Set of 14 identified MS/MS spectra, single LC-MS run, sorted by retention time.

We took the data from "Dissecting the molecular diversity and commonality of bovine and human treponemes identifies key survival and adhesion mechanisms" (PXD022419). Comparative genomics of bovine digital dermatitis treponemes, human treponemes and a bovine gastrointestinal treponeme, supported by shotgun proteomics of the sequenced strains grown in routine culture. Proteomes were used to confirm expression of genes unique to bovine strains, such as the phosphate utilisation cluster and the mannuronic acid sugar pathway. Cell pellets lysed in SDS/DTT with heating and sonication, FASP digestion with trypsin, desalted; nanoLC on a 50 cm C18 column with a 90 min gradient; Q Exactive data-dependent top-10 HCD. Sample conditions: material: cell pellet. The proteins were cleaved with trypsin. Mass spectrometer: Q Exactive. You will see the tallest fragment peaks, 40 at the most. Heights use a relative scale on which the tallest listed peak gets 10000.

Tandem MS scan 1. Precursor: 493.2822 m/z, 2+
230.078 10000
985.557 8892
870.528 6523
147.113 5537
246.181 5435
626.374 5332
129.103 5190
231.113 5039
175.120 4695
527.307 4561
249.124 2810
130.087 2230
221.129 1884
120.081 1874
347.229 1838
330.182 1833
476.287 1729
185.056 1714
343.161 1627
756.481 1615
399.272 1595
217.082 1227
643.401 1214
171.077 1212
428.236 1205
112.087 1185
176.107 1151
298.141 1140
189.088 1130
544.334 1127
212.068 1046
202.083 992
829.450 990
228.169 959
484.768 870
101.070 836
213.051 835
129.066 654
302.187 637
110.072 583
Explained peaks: b2 (230.078); precursor (985.557); y7 (870.528); y5-NH3 (626.374); y1 (175.120); y4-NH3 (527.307); b3 (343.161); y6 (756.481); y5 (643.401); y3-NH3 (428.236); imm(R-NH3) (112.087); y4 (544.334); b2-H2O (212.068); a2 (202.083); precursor-NH3^2 (484.768); b2-NH3 (213.051)
Match: DNIVVNRR
Certainty: very strong
Molecular formula: C40H72N16O13 | Monoisotopic mass: 984.5465 Da | Error: +3.4 ppm

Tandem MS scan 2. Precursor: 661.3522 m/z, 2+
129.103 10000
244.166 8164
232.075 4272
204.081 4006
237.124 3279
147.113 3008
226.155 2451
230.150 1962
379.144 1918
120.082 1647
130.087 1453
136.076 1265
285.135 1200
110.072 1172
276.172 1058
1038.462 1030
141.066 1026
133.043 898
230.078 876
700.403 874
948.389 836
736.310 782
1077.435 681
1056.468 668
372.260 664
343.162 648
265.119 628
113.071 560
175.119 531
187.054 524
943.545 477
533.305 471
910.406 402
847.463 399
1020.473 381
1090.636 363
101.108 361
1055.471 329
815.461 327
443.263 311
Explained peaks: y1-H2O (129.103); y2 (244.166); b2 (232.075); a2 (204.081); y1 (147.113); y2-H2O (226.155); internal-TK (230.150); b3 (379.144); imm(F) (120.082); y1-NH3 (130.087); internal-FK (276.172); a1 (133.043); internal-DN (230.078); b6 (736.310); y3 (372.260); internal-DNI (343.162); y9 (1090.636); imm(K) (101.108); y7 (815.461)
Match: C[Carbamidomethyl]AFKDNITKPK
Certainty: very strong
Molecular formula: C58H96N16O17S | Monoisotopic mass: 1320.6860 Da | Error: +2.9 ppm

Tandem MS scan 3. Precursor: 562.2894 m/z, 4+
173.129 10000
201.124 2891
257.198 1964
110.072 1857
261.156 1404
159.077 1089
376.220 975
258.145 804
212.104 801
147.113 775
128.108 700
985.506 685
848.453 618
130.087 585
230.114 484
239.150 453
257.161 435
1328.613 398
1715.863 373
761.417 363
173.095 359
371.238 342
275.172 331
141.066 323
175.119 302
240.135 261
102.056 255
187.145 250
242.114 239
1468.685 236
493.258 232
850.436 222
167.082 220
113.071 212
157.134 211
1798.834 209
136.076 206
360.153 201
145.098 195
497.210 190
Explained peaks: a2 (173.129); b2 (201.124); imm(H) (110.072); internal-AS (159.077); y3 (376.220); y2-NH3 (258.145); internal-TQ-H2O (212.104); y1 (147.113); y9 (985.506); y8 (848.453); y1-NH3 (130.087); internal-TQ (230.114); y2-H2O (257.161); y16 (1715.863); y7 (761.417); y2 (275.172); internal-AS-H2O (141.066); imm(E) (102.056); b15-NH3 (1468.685); y9^2 (493.258); internal-SSNA (360.153)
Match: SLASATSDGKETLHSSNAITQK
Certainty: strong
Molecular formula: C92H156N28O37 | Monoisotopic mass: 2245.1186 Da | Error: +4.4 ppm

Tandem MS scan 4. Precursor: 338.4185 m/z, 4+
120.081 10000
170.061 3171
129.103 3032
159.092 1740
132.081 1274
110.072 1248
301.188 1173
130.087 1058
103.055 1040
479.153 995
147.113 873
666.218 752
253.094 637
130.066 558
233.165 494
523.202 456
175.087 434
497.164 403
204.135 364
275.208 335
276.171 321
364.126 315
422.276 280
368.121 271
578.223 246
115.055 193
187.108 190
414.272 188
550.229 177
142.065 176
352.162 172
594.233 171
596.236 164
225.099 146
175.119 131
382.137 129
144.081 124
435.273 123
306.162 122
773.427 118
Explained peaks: imm(F) (120.081); y1-H2O (129.103); imm(W) (159.092); imm(H) (110.072); y1-NH3 (130.087); y1 (147.113); internal-DH (253.094); internal-EDHD (497.164); y2 (275.208); internal-FK (276.171); internal-EDH-H2O (364.126); y3 (422.276); internal-DHD (368.121); b4 (578.223); a4 (550.229); internal-HDV (352.162); internal-DH-CO (225.099); internal-EDH (382.137); a2 (306.162); y6 (773.427)
Match: FWEDHDVFKK
Certainty: strong
Molecular formula: C65H87N15O17 | Monoisotopic mass: 1349.6404 Da | Error: +3.3 ppm

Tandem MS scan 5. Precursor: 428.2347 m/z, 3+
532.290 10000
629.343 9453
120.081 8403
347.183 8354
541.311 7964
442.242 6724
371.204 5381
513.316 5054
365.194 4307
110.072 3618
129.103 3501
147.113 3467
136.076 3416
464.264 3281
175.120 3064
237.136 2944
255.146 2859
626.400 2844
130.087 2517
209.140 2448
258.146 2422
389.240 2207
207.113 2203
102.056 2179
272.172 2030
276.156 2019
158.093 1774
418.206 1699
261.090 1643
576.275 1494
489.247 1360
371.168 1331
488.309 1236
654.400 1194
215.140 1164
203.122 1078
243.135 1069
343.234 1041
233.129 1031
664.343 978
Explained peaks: b3-H2O (347.183); b3 (365.194); imm(H) (110.072); y1-H2O (129.103); y1 (147.113); b4 (464.264); b2 (237.136); y1-NH3 (130.087); a2 (209.140); y2-H2O (258.146); y3 (389.240); imm(E) (102.056); y2 (276.156); y4 (488.309); b6 (664.343)
Match: HVQVAEMVLEK
Certainty: very strong
Molecular formula: C56H95N15O17S | Monoisotopic mass: 1281.6751 Da | Error: +5.6 ppm

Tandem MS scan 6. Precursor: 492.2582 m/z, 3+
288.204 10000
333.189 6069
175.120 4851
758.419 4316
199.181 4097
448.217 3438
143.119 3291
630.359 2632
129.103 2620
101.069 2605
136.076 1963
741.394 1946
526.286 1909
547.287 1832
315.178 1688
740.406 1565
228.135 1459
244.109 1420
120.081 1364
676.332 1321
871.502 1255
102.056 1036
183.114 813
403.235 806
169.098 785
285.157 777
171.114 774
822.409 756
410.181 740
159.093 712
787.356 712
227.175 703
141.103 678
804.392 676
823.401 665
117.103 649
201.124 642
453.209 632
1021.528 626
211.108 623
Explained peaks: y1 (175.120); a2 (143.119); y4-NH3 (547.287); imm(F) (120.081); y5-NH3 (676.332); imm(E) (102.056); b2 (171.114); y6 (822.409); y6-H2O (804.392); y8 (1021.528)
Match: GIDPAAKEEELFR
Certainty: strong
Molecular formula: C65H103N17O22 | Monoisotopic mass: 1473.7464 Da | Error: +4.3 ppm

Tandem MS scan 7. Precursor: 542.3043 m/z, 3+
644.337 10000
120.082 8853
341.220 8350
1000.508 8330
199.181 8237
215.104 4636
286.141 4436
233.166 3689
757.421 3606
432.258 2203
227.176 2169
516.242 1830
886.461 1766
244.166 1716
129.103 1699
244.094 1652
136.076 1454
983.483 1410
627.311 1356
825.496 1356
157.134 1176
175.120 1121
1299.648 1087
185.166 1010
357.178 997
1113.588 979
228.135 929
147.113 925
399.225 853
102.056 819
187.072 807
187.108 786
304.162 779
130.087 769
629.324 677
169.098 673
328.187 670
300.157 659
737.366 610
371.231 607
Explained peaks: y5 (644.337); y8 (1000.508); a2 (199.181); internal-VD (215.104); internal-VDA (286.141); y6 (757.421); y3 (432.258); b2 (227.176); y7 (886.461); y1-H2O (129.103); internal-NE (244.094); y8-NH3 (983.483); y5-NH3 (627.311); y11 (1299.648); internal-INE (357.178); y9 (1113.588); internal-IN (228.135); y1 (147.113); internal-IVDA (399.225); imm(E) (102.056); internal-DA (187.072); internal-VD-CO (187.108); y1-NH3 (130.087); internal-IVD (328.187); internal-DAI (300.157)
Match: IIVDAINELPDREK
Certainty: very strong
Molecular formula: C71H121N19O24 | Monoisotopic mass: 1623.8832 Da | Error: +4.8 ppm

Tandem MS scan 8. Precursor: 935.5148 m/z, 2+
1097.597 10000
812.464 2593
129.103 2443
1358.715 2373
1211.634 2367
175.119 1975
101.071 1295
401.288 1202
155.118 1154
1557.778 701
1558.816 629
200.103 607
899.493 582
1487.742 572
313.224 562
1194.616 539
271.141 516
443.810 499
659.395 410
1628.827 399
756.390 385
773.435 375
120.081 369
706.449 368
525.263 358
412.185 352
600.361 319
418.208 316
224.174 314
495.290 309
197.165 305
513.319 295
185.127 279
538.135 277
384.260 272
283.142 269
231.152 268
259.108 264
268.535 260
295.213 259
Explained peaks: y10 (1097.597); y7 (812.464); y12 (1358.715); y11 (1211.634); y1 (175.119); imm(Q) (101.071); y3 (401.288); y14 (1557.778); internal-AQ (200.103); y8 (899.493); b3 (313.224); b12-H2O (1194.616); internal-AAQ (271.141); b6 (659.395); y15 (1628.827); b7-NH3 (756.390); b7 (773.435); imm(F) (120.081); internal-PGQE (412.185); internal-AAQF (418.208); b2-H2O (224.174); b5-NH3 (495.290); internal-LA (185.127); b4 (384.260); internal-PGQ (283.142); b3-H2O (295.213)
Match: KLAAQFNPTSPGQELLR
Certainty: very strong
Molecular formula: C83H136N24O25 | Monoisotopic mass: 1869.0108 Da | Error: +2.2 ppm

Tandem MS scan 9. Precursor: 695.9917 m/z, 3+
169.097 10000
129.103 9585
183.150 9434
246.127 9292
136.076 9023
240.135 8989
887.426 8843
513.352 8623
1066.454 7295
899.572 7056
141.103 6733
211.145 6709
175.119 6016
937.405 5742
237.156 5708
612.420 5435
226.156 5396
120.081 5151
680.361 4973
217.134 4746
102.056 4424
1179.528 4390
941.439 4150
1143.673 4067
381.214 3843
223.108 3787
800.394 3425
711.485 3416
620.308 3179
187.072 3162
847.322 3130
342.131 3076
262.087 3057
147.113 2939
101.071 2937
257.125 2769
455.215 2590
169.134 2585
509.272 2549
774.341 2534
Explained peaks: y1-H2O (129.103); a2 (246.127); imm(Y) (136.076); internal-PAA (240.135); y7 (887.426); imm(F) (120.081); imm(E) (102.056); y3 (381.214); y6 (800.394); y5-NH3 (620.308); b8 (847.322); y1 (147.113); imm(Q) (101.071); y4 (509.272)
Match: C[Carbamidomethyl]ISDNAGEPAAISYQQFSK
Certainty: strong
Molecular formula: C89H136N24O32S | Monoisotopic mass: 2084.9473 Da | Error: +2.9 ppm

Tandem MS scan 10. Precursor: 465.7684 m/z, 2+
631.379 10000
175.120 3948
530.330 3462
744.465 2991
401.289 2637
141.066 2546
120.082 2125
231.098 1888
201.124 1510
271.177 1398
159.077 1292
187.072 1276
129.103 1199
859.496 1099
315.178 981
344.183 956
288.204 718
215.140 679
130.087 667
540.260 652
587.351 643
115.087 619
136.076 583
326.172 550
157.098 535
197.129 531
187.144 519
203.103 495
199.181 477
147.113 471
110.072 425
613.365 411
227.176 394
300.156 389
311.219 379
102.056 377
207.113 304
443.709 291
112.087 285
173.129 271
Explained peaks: y5 (631.379); y1 (175.120); y4 (530.330); y6 (744.465); y3 (401.289); internal-TE (231.098); y2-NH3 (271.177); a2 (159.077); b2 (187.072); y7 (859.496); internal-ITE (344.183); y2 (288.204); internal-IT (215.140); internal-ITE-H2O (326.172); internal-IT-H2O (197.129); internal-IT-CO (187.144); internal-TE-CO (203.103); internal-IL-CO (199.181); y5-H2O (613.365); internal-IL (227.176); b3 (300.156); imm(E) (102.056); imm(R-NH3) (112.087)
Match: ADITEILR
Certainty: very strong
Molecular formula: C40H71N11O14 | Monoisotopic mass: 929.5182 Da | Error: +4.3 ppm

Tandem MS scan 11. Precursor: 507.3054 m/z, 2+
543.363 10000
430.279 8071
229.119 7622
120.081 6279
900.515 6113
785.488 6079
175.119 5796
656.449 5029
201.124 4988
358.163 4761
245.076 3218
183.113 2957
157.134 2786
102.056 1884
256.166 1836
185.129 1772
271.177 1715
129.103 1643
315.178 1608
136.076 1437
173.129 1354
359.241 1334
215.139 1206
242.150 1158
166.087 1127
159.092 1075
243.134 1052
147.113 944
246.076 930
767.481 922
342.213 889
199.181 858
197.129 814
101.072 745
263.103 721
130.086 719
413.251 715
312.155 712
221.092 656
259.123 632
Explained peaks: y5 (543.363); y4 (430.279); b2 (229.119); y8 (900.515); y7 (785.488); y1 (175.119); y6 (656.449); a2 (201.124); b3 (358.163); internal-DE (245.076); internal-IA-CO (157.134); imm(E) (102.056); internal-IAA (256.166); internal-IA (185.129); y2-NH3 (271.177); y3 (359.241); internal-EL-CO (215.139); internal-EL (243.134); y7-H2O (767.481); y3-NH3 (342.213); y4-NH3 (413.251)
Match: LDELIAALR
Certainty: very strong
Molecular formula: C45H80N12O14 | Monoisotopic mass: 1012.5917 Da | Error: +4.5 ppm

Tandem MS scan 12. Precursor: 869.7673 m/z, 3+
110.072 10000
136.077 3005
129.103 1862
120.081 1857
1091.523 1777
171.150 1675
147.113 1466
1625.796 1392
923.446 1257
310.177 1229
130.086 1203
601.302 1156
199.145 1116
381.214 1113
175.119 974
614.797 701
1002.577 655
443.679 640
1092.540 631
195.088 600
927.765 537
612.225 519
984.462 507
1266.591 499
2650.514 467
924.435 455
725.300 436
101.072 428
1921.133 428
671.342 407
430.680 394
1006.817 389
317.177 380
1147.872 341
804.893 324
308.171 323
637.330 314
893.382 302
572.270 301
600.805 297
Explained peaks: imm(H) (110.072); imm(Y) (136.077); y1-H2O (129.103); b11 (1091.523); a2 (171.150); y1 (147.113); b9 (923.446); y2 (310.177); y1-NH3 (130.086); b2 (199.145); y3 (381.214); b12^2 (614.797); internal-GH (195.088); b13^2 (671.342); b16-NH3^2 (804.893); internal-IGH (308.171); y6 (637.330)
Match: VVIGHAC[Carbamidomethyl]GEPAHLVNAMVDNAAAYK
Certainty: strong
Molecular formula: C113H179N33O34S2 | Monoisotopic mass: 2606.2734 Da | Error: +2.6 ppm

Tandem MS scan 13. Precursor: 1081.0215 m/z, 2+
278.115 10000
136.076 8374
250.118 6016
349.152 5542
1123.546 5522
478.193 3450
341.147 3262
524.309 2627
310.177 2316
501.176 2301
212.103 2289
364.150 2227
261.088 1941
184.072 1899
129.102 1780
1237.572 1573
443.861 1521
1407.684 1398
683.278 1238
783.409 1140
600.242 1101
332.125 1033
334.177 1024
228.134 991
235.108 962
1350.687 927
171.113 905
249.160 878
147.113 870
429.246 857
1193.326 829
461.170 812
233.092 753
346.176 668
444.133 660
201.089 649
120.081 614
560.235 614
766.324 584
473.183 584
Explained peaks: b2 (278.115); imm(Y) (136.076); a2 (250.118); b3 (349.152); y9 (1123.546); b4 (478.193); internal-PNE (341.147); y4 (524.309); y2 (310.177); internal-PNEC[Carbamidomethyl] (501.176); internal-NP (212.103); internal-YAE (364.150); b2-NH3 (261.088); y1-H2O (129.102); y10 (1237.572); y12 (1407.684); y6 (783.409); internal-PNEC[Carbamidomethyl]V (600.242); b3-NH3 (332.125); internal-YLG (334.177); internal-LN (228.134); internal-YA (235.108); y11 (1350.687); internal-LG (171.113); y1 (147.113); b4-NH3 (461.170); internal-AE (201.089)
Match: NYAEYLGLNPNEC[Carbamidomethyl]VTLYK
Certainty: very strong
Molecular formula: C97H145N23O31S | Monoisotopic mass: 2160.0198 Da | Error: +4.0 ppm

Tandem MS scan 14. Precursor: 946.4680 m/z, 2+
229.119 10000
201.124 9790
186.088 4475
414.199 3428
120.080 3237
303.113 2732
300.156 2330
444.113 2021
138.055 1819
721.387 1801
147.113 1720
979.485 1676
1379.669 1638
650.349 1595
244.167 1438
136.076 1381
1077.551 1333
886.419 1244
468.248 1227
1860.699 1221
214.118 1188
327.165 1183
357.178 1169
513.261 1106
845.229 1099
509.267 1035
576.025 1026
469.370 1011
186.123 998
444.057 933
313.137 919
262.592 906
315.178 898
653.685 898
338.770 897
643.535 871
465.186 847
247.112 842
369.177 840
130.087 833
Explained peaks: b2 (229.119); a2 (201.124); internal-AN (186.088); b4 (414.199); imm(F) (120.080); internal-C[Carbamidomethyl]AA (303.113); b3 (300.156); y7 (721.387); y1 (147.113); y13 (1379.669); y6 (650.349); y10 (1077.551); internal-NV (214.118); internal-VEQ (357.178); b5 (513.261); internal-NV-CO (186.123); y1-NH3 (130.087)
Match: DIANVC[Carbamidomethyl]AAVEQAGADFIK
Certainty: strong
Molecular formula: C81H130N22O28S | Monoisotopic mass: 1890.9146 Da | Error: +3.6 ppm